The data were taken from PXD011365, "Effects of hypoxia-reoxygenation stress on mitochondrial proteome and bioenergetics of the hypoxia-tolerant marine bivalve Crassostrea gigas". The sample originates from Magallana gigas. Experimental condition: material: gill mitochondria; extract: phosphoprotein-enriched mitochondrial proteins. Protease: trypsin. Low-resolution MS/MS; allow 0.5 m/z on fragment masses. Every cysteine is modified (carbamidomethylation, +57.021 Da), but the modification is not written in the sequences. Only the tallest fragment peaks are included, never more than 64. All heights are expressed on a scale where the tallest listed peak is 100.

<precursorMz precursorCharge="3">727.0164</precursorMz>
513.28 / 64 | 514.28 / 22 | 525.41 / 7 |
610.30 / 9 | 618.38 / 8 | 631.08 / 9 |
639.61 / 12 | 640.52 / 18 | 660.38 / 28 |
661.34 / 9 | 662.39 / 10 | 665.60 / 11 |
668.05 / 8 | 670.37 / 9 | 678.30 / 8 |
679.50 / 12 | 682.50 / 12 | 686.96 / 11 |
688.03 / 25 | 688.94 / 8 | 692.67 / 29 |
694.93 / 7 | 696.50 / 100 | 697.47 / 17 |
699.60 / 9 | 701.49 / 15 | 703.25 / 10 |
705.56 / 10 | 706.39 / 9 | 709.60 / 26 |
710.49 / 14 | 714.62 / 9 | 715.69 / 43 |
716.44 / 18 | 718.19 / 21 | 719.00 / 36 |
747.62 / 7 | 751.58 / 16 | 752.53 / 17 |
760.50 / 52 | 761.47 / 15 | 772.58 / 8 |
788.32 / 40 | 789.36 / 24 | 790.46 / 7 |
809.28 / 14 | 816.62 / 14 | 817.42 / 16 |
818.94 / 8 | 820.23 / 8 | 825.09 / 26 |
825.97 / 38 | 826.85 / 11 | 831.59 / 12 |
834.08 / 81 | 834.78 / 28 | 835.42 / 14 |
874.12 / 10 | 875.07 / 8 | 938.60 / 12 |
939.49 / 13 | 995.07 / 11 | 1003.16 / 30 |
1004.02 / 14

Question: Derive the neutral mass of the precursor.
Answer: The value is 2178.027 Da, the product of (m/z − 1.00728) and 3.

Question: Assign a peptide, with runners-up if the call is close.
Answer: NHPFNPDNLDNLQM(ox)PLQR (99%)

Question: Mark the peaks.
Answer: y4 at 513.28, y4 M+1 at 514.28, b9 2+ at 525.41, b5 at 610.30, y5 at 660.38, y5 M+1 at 661.34, y11 2+ at 679.50, b12 2+ at 696.50, b13 2+ at 760.50, y6 at 788.32, y6 M+1 at 789.36, b14 2+ at 834.08, b17 2+ at 1003.16